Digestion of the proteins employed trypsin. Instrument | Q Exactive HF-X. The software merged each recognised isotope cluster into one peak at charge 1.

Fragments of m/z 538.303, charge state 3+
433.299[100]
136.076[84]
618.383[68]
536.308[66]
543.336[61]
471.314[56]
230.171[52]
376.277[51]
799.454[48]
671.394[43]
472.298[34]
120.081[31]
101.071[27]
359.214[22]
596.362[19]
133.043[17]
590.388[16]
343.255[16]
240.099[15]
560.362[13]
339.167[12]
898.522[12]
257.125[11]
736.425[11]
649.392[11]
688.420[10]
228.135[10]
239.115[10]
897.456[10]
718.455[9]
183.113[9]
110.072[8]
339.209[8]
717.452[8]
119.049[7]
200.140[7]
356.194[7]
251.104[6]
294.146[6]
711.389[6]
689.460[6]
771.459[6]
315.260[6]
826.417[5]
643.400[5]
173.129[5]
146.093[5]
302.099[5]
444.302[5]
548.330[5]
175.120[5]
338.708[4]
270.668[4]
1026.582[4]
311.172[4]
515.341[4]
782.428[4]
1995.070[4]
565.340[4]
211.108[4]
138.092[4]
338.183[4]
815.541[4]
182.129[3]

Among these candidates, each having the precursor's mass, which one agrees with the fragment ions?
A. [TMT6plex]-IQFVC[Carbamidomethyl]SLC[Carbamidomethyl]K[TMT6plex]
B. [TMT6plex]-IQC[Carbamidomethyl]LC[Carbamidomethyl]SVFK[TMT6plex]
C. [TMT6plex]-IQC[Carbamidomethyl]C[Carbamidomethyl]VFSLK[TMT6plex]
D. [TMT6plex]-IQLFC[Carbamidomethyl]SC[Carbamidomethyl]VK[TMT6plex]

The answer is A. Matching the b and y ions to the spectrum gives 8 for A, 3 for B, 3 for C and 3 for D.

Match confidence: almost certain, 99%
Fragment annotation: y1 at 376.28 | y2 at 536.31 | y3 at 649.39 | y4 at 736.43 | b1 at 343.26 | b2 at 471.31 | b3 at 618.38 | b4 at 717.45 | a1 at 315.26 | a3 at 590.39 | a4 at 689.46 | imm Q at 101.07 | imm F at 120.08 | imm C(cam) at 133.04 | tag ion at 230.17